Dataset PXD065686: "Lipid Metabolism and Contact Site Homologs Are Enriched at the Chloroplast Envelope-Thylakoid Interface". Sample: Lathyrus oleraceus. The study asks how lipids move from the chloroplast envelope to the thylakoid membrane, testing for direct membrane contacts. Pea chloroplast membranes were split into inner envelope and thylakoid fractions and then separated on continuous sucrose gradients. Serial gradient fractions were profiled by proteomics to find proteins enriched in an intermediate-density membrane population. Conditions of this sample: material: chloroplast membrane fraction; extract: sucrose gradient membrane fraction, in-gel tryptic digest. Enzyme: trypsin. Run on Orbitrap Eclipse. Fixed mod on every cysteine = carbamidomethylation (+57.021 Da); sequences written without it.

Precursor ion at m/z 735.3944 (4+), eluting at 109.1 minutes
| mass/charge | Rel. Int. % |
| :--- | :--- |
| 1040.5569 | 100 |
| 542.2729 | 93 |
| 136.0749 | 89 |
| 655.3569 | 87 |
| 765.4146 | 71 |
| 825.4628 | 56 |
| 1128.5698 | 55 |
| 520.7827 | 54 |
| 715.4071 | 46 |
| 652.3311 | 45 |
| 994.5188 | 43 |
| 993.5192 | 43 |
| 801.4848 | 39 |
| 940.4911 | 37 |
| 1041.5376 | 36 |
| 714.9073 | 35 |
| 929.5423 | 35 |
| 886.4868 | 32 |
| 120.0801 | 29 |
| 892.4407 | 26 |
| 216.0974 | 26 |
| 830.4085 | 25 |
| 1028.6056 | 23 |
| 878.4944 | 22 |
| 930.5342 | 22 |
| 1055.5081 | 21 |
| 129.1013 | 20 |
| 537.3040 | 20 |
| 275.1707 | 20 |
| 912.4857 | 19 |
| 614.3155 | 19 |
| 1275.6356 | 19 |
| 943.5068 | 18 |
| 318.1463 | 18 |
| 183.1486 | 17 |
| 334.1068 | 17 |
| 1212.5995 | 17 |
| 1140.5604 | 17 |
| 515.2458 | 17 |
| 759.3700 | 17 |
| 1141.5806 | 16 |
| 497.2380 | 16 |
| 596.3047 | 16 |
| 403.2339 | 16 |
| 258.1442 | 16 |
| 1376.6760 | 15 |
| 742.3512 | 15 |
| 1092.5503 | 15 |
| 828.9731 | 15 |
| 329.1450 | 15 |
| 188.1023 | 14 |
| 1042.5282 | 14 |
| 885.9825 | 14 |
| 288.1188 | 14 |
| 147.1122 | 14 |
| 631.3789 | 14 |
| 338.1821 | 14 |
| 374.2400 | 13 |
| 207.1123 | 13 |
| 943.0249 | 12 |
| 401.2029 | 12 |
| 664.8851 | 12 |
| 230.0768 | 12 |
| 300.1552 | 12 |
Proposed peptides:
#1 IKEAGTYEYLDNITGELVQGIVEAGKK (confidence 0.90)
Modified residues: none
Chemical formula: C131H212N32O44
Explained intensity: 22%
Cleavages seen: 9 of 26
Protein match: glutamate-1-semialdehyde 2,1-aminomutase (KIW84_050033, A0A9D4WIQ7)
Residues: 365-391
Taxon: Pisum sativum
Observed mass: 2937.548 Da
Order not shown by the fragments: I1-E8, D11-I13, T14-L17, G20-I21, V22-K26
Ion assignments: 129.10 [y1-H2O], 136.07 [imm(Y)], 147.11 [y1], 258.14 [y5-NH3++], 631.38 [y6], 714.91 [y14++], 715.41 [y14++ isotope], 801.48 [y8], 885.98 [y17++], 892.44 [b8], 929.54 [y9], 1028.61 [y10], 1055.51 [b9]
Probable second peptide in the scan: VDNIM[+15.9949]GIAYAM[+15.9949]DLLDYVQK (3+, m/z 735.36): 275.17 [y2], 329.15 [b3], 374.24 [y3], 537.30 [y4], 652.33 [y5], 759.37 [b7], 765.41 [y6], 830.41 [b8], 878.49 [y7], 993.52 [y8], 1140.56 [y9]